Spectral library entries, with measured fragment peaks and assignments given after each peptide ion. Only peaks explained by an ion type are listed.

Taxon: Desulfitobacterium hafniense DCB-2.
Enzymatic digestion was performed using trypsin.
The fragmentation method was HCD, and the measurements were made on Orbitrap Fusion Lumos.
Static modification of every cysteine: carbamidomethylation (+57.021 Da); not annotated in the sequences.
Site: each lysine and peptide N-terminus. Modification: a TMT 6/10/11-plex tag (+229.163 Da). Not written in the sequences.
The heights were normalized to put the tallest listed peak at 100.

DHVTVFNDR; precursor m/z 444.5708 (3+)
751.38 (32.7) y_6, 733.37 (2.5) y_6-H2O, 664.37 (3.6) b_4-H2O, 650.33 (22.4) y_5, 581.33 (5.4) b_3
553.33 (3.0) a_3, 551.26 (37.0) y_4, 534.23 (7.1) y_4-NH3, 482.26 (100.0) b_2, 464.25 (6.4) b_2-H2O
454.26 (37.2) a_2, 404.19 (9.9) y_3, 387.16 (10.2) y_3-NH3, 377.15 (3.4) int FND, 345.20 (65.7) b_1
341.69 (6.7) b_4++, 332.69 (14.2) b_4-H2O++, 291.17 (2.7) b_3++, 290.15 (3.9) y_2, 273.12 (7.5) y_2-NH3
262.12 (5.1) int FN, 241.63 (18.3) b_2++, 230.17 (6.4) intact tag, 230.08 (3.3) int ND, 201.12 (6.8) int VT
175.12 (31.6) y_1, 173.13 (15.0) int VT-CO, 158.09 (5.7) y_1-NH3, 120.08 (15.1) immonium F, 110.07 (14.2) immonium H
Confidence: 0.99

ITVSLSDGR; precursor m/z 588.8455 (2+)
945.55 (13.1) b_7, 834.43 (15.1) y_8, 630.40 (14.7) b_4, 543.37 (6.9) b_3, 444.30 (12.7) b_2
343.26 (55.4) b_1, 315.26 (32.3) a_1, 232.14 (60.4) y_2, 230.17 (100.0) intact tag, 215.11 (6.3) y_2-NH3
175.12 (8.9) y_1, 158.09 (8.9) y_1-NH3
Confidence: 0.99

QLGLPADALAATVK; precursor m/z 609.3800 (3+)
995.58 (32.8) b_8, 924.54 (26.8) b_7, 718.47 (16.5) y_5, 700.46 (6.3) y_5-H2O, 647.43 (25.5) y_4
641.42 (100.0) b_4, 629.42 (5.4) y_4-H2O, 613.43 (12.1) a_4, 576.40 (27.0) y_3, 528.34 (25.2) b_3
475.35 (24.2) y_2, 471.32 (5.5) b_2, 376.28 (55.3) y_1, 358.23 (15.9) b_1, 355.16 (14.9) int PADA
284.13 (63.9) int PAD, 230.17 (29.9) intact tag
Confidence: 0.99